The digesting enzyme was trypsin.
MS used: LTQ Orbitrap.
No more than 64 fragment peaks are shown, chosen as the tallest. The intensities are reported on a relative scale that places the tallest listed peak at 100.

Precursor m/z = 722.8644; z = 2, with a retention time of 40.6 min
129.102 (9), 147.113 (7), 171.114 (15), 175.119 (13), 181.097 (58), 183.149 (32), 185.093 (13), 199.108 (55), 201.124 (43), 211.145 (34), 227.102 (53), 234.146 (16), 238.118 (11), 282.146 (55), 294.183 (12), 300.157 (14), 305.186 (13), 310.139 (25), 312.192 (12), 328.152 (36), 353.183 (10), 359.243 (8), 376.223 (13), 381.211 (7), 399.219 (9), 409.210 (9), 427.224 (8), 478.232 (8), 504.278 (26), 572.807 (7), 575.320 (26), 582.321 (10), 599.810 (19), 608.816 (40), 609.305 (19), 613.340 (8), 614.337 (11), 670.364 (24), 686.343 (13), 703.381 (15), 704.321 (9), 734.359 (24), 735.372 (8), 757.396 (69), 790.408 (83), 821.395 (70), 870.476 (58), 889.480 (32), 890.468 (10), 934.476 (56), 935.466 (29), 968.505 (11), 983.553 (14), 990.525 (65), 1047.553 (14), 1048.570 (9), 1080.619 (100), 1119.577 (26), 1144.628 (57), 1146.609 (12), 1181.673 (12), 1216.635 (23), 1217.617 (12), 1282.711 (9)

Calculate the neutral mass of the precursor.
Using (m/z − 1.00728) × 2, the mass is 1443.714 Da.

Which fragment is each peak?
129.102 = y1-18, 147.113 = y1, 201.124 = a2, 234.146 = y2, 305.186 = y3, 328.152 = internal-PET, 376.223 = y4, 427.224 = internal-PETV, 504.278 = y6, 575.320 = y7, 599.810 = y13-18^2+, 608.816 = y13^2+, 686.343 = y8-17, 703.381 = y8, 790.408 = y9, 889.480 = y10, 990.525 = y11, 1119.577 = y12, 1216.635 = y13

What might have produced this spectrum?
DIPETVSQAGAAASK
Chance of being right: 90%

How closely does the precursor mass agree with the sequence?
Against the calculated m/z of 722.8675, the error is -4.4 ppm.

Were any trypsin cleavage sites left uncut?
No site was missed.

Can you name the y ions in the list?
y1, y2, y3, y4, y6, y7, y8, y9, y10, y11, y12 and y13.

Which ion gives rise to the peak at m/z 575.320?
Identity of m/z 575.320: y7 - the last 7 residues (AGAAASK), charge 1+.